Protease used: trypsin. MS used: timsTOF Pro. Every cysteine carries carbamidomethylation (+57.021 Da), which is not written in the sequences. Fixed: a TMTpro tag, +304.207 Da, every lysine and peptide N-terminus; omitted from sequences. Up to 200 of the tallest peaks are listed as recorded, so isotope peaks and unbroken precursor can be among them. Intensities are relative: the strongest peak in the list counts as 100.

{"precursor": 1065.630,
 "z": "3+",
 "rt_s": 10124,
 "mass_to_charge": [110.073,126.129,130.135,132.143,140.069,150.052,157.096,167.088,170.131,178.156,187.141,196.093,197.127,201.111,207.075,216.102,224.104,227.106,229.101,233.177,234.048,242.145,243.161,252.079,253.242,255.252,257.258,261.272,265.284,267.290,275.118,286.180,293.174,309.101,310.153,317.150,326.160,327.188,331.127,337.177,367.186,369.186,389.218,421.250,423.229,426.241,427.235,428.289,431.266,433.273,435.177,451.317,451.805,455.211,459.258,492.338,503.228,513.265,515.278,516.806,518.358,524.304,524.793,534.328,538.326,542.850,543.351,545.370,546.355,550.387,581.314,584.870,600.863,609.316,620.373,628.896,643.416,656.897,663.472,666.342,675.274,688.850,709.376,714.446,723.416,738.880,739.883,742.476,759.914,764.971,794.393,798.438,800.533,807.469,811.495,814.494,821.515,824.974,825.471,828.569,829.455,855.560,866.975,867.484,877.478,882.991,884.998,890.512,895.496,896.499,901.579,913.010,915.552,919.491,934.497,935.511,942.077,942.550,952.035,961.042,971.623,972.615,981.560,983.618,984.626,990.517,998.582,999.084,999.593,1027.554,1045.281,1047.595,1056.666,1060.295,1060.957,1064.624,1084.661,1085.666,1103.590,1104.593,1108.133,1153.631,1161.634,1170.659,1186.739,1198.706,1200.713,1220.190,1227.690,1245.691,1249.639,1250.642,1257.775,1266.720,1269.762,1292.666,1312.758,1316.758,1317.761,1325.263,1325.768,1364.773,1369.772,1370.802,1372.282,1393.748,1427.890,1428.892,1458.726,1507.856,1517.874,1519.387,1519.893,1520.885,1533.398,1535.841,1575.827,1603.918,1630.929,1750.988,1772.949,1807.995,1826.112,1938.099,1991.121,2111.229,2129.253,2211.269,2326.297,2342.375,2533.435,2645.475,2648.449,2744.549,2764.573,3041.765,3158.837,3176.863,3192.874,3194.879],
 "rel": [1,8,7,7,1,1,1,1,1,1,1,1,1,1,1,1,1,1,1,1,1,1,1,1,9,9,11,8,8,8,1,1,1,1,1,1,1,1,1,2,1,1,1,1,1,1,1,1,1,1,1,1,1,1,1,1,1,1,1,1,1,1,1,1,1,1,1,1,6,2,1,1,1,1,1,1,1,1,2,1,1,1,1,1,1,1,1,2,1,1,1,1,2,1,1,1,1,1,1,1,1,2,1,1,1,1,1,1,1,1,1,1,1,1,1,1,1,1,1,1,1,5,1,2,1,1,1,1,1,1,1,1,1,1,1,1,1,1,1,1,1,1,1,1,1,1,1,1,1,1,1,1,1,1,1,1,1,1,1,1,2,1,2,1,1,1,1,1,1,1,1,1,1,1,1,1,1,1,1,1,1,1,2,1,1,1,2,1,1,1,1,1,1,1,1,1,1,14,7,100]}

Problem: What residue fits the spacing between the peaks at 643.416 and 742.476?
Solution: Measured gap 99.060 versus residue mass 99.068: a match to valine (V).

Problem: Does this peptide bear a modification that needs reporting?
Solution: No reportable modification.

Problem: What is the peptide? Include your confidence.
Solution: QIPVLQTNNGPSLTGLATIATHLVK
Match confidence: 0.99

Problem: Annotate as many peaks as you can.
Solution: 451.317 is y(1), 550.387 is y(2), 663.472 is y(3), 800.533 is y(4), 901.579 is y(5), 972.615 is y(6), 543.351 is y(7)^2, 1186.739 is y(8), 1257.775 is y(9), 1427.890 is y(11), 714.446 is y(11)^2, 764.971 is y(12)^2, 821.515 is y(13)^2, 1826.112 is y(15), 999.084 is y(17)^2, 2111.229 is y(18), 1170.659 is y(20)^2, 1325.263 is y(23)^2, 433.273 is b(1), 546.355 is b(2), 643.416 is b(3), 742.476 is b(4), 855.560 is b(5), 983.618 is b(6), 1084.661 is b(7), 1198.706 is b(8), 1312.758 is b(9), 1369.772 is b(10), 1938.099 is b(16), 1266.720 is b(22)^2, 2645.475 is b(23), 2744.549 is b(24), 584.870 is y(8)-H2O^2, 1047.595 is y(18)-NH3^2, 1316.758 is y(23)-NH3^2, 1535.841 is b(12)-H2O, 1807.995 is b(15)-NH3, 1991.121 is b(17)-H2O, 518.358 is a(2), 1056.666 is a(7), 3194.879 is precursor, 110.073 is immonium H, 126.129 is reporter, 130.135 is reporter, 132.143 is reporter, 984.626 is b(6) isotope, 999.593 is y(17)^2 isotope, 1325.768 is y(23)^2 isotope, 1428.892 is y(11) isotope

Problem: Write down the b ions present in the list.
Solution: b1, b2, b3, b4, b5, b6, b7, b8, b9, b10, b16, b22, b23 and b24.

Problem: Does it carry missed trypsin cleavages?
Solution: None were missed.

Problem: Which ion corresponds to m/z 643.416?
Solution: The annotation at m/z 643.416 is b(3), which stands for the first 3 residues (QIP), charge 1+.